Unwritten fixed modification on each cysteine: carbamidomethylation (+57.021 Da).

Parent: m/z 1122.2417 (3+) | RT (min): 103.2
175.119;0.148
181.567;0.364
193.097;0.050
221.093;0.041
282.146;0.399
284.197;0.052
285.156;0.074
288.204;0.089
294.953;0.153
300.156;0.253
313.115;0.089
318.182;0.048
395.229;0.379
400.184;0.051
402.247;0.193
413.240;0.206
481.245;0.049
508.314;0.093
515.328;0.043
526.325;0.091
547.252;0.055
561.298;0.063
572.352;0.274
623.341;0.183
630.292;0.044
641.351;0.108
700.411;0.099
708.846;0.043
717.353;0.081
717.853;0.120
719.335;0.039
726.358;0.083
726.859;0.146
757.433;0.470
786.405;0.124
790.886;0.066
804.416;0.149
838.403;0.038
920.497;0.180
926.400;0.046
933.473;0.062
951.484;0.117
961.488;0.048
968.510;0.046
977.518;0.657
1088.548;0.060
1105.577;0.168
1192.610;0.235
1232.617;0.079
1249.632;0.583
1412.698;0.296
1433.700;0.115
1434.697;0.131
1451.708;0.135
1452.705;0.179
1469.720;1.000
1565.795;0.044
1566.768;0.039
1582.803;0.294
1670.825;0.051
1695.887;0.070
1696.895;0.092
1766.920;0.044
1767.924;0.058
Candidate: EK(ac)LLDYFK(ac)NDTFALIGYGSQGYGQGLNLR, 0.85
Molecular formula: C154H230N38O47
Intensity explained: 87%
Bonds covered: 25 of 28
Protein: Ketol-acid reductoisomerase, mitochondrial (ILV5, P06168)
Position in protein: 69-97
Neutral mass: 3363.703 Da
Interpreted peaks: {"y1": 175.119, "internal GY-28": 193.097, "internal GY": 221.093, "b2-18": 282.146, "internal K(ac)L": 284.197, "internal K(ac)N": 285.156, "y2": 288.204, "b2": 300.156, "internal FK(ac)": 318.182, "b3-18": 395.229, "internal K(ac)ND": 400.184, "y3": 402.247, "b3": 413.240, "internal YFK(ac)": 481.245, "b4-18": 508.314, "y4": 515.328, "b4": 526.325, "internal FK(ac)ND": 547.252, "b8^2+": 561.298, "y5": 572.352, "b5-18": 623.341, "b5": 641.351, "y6": 700.411, "b11-18^2+": 717.353, "b11-18^2+ 13C": 717.853, "b11^2+": 726.358, "y7": 757.433, "b6-18": 786.405, "b12-18^2+": 790.886, "b6": 804.416, "y8": 920.497, "b7-18": 933.473, "b7": 951.484, "y9": 977.518, "y10-17": 1088.548, "y10": 1105.577, "y11": 1192.610, "y12": 1249.632, "y13": 1412.698, "b11-18": 1433.700, "b11-18 13C": 1434.697, "b11": 1451.708, "b11 13C": 1452.705, "y14": 1469.720, "y15": 1582.803, "y16": 1695.887, "y16 13C": 1696.895, "y17": 1766.920, "y17 13C": 1767.924}

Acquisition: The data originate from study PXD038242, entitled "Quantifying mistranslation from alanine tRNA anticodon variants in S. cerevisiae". The sample derives from Saccharomyces cerevisiae. Recorded for this sample: material: cells; medium: medium lacking leucine and uracil. enzyme=trypsin. Tandem mass spectra were obtained on Orbitrap Eclipse by means of HCD fragmentation.